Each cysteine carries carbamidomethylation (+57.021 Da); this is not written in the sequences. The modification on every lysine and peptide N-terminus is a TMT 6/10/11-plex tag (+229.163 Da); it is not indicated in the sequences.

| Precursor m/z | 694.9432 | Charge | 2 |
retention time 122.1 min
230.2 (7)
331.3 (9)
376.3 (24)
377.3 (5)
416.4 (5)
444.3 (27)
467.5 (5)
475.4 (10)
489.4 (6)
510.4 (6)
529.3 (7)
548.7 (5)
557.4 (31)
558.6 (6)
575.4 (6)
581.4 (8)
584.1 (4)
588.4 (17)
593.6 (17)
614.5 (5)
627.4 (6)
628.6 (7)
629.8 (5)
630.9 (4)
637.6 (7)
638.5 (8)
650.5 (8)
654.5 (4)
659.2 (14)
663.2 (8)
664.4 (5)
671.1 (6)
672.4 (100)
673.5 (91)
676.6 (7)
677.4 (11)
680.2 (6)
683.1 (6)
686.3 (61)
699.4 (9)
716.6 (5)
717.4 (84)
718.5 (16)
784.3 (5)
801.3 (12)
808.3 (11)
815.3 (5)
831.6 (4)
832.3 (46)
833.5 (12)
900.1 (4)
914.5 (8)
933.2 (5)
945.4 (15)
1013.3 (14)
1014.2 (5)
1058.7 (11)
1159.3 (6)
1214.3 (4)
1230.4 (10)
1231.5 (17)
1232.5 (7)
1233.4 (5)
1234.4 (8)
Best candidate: TLIN(+0.98)ELVK
How sure: very strong
Not ruled out: none
Elemental formula: C58[13C]8H115N11[15N]2O18 | Calculated mass: 1387.8692 Da | Cleavages seen: 7 of 7 | Species: Homo sapiens | Measured neutral mass: 1387.872 Da | Order not fixed by the main ion series: none
Assignments:
331.3,b1
376.3,y1
377.3,y1 isotope
416.4,a2
444.3,b2
475.4,y2
529.3,a3
557.4,b3
588.4,y3
672.4,b4
686.3,precursor-H2O^2+
699.4,y4-H2O
717.4,y4
718.5,y4 isotope
784.3,b5-NH3
801.3,b5
832.3,y5
833.5,y5 isotope
914.5,b6
945.4,y6
1058.7,y7

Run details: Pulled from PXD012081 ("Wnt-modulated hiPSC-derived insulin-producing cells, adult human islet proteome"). The material is from Homo sapiens. Experimental condition: run type: fraction series; material: hiPSC-derived pancreatic endocrine cells and adult pancreatic islets (mixed in TMT pool); extract: basic pH reversed-phase peptide fraction. Proteolytic enzyme: trypsin. The measurements used Orbitrap Fusion as the mass spectrometer and CID for fragmentation. Fragment masses are of low resolution, good to about 0.5 m/z.